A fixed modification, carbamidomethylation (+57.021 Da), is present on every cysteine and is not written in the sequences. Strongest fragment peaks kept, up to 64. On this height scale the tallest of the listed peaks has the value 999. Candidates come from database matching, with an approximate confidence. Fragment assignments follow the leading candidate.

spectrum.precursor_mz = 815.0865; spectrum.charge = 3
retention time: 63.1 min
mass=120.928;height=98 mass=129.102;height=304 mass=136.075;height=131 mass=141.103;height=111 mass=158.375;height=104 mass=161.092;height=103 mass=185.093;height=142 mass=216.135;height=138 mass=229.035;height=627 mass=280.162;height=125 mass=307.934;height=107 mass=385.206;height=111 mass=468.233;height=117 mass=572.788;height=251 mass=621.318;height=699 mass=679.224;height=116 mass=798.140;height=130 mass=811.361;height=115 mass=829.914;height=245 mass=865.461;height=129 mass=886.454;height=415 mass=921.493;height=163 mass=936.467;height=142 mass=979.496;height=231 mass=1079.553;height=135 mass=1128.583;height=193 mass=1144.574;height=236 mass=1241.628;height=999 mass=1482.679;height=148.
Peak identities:
| m/z | ion |
|---|---|
| 136.075 | imm. Y |
| 161.092 | a2 |
| 185.093 | PS internal |
| 216.135 | SK internal |
| 385.206 | PSLS internal |
| 572.788 | y10²⁺ |
| 621.318 | y11²⁺ |
| 829.914 | y15²⁺ |
| 886.454 | y16²⁺ |
| 979.496 | y18²⁺ |
| 1079.553 | y20²⁺ |
| 1144.574 | y10 |
| 1241.628 | y11 |
Sequence: STPSLSVLSDSKPPPSTYQQAPR
P(correct): 90%
Lower-ranked matches: none close
Calculated monoisotopic mass: 2442.2391 Da
Bonds covered: 6 of 22
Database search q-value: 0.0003
Protein match: Actin-binding LIM protein 2 (ABLIM2, Q6H8Q1)
Position in protein: 396-418
Organism: Homo sapiens
Precursor neutral mass: 2442.238 Da
Order taken from the database: S1-P3, S4-L5, S6-V7, S9-K12, P14-R23

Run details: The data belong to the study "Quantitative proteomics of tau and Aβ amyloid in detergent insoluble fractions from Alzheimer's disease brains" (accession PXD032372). Organism: Homo sapiens. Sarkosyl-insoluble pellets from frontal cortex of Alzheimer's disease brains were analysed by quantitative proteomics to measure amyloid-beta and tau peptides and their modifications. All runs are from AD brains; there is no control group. Experimental condition: material: frontal cortex; clinical group: Alzheimer's disease. Cleavage enzyme: trypsin. For these measurements the instrument was Orbitrap Eclipse and fragmentation was done by HCD.